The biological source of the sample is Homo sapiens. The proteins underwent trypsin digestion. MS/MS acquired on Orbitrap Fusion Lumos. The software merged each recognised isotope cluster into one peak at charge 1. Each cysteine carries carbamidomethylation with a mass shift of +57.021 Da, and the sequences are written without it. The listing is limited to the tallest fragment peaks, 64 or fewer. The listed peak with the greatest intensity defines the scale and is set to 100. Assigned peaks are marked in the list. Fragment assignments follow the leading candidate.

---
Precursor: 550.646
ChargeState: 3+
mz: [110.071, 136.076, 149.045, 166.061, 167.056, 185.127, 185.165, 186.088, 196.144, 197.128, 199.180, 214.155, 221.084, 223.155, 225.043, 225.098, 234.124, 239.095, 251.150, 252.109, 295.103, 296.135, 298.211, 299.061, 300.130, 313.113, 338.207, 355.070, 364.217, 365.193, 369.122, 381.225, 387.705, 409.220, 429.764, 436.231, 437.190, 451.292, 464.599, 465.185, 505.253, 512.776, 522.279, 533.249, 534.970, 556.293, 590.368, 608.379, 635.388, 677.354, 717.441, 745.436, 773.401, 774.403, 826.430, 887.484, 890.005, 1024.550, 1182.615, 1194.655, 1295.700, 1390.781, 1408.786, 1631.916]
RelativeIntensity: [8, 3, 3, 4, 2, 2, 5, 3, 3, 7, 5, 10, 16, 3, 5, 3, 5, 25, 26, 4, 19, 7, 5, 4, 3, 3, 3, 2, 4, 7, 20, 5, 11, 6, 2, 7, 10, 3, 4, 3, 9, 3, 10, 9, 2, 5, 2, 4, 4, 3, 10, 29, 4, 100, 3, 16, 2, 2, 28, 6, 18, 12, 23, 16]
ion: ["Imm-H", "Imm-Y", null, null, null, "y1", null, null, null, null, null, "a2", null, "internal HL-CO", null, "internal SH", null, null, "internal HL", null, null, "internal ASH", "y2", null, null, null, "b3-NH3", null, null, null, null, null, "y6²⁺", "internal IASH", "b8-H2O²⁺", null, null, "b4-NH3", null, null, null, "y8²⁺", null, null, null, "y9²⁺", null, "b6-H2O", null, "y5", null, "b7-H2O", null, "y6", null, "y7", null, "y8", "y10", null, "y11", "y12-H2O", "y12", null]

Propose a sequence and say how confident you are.
QILIASHLPSYELR[+10.0083] (high, 99%)

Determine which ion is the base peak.
m/z 774.403 = y6; the last 6 residues (PSYELR), charge 1+.

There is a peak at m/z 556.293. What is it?
That peak, m/z 556.293, is y9²⁺: the last 9 residues (SHLPSYELR), charge 2+.

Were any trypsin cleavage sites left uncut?
No missed sites.

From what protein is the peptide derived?
Acetyl-CoA carboxylase 2 (ACACB, O00763), residues 1226 to 1239.